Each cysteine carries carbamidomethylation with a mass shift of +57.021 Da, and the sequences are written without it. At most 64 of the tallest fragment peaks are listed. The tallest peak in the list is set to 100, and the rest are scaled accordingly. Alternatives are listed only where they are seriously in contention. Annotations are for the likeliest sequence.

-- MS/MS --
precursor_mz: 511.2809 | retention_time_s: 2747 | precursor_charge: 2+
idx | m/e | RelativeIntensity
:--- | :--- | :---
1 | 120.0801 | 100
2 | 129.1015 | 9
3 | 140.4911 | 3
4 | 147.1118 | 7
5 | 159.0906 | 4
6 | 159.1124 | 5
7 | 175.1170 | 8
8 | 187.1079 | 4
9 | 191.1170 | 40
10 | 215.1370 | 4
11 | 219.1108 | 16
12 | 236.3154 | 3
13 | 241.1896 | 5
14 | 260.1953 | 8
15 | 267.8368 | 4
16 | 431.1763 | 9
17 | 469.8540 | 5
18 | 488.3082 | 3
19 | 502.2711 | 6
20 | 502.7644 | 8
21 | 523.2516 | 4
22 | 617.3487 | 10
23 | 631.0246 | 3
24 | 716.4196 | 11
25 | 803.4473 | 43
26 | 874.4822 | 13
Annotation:
y1 147.1118
y2 260.1953
y4 488.3082
y5 617.3487
y6 716.4196
y7 803.4473
y8 874.4822
b2 219.1108
y1-H2O 129.1015
a2 191.1170
p-H2O^2+ 502.2711
p-NH3^2+ 502.7644
internal-SV-CO 159.1124
internal-SV 187.1079
internal-SVED 431.1763
imm F 120.0801
Top hit: FASVEDILK
Estimated probability: 99%
Elemental formula: C47H76N10O15
Theoretical neutral mass: 1020.5492 Da
Precursor error: -1.9 ppm
Explained intensity: 87%
Protein: ANK_REP_REGION domain-containing protein (mlt-2, Q17583)
Taxon: Caenorhabditis elegans
Observed mass: 1020.547 Da

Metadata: Sample: Caenorhabditis elegans. Sample conditions: material: embryos; treatment: heat stress (26 °C); extract: GFP-Trap immunoprecipitation. Cleavage enzyme: trypsin. Spectra were acquired by HCD fragmentation; the instrument was Orbitrap Exploris 480.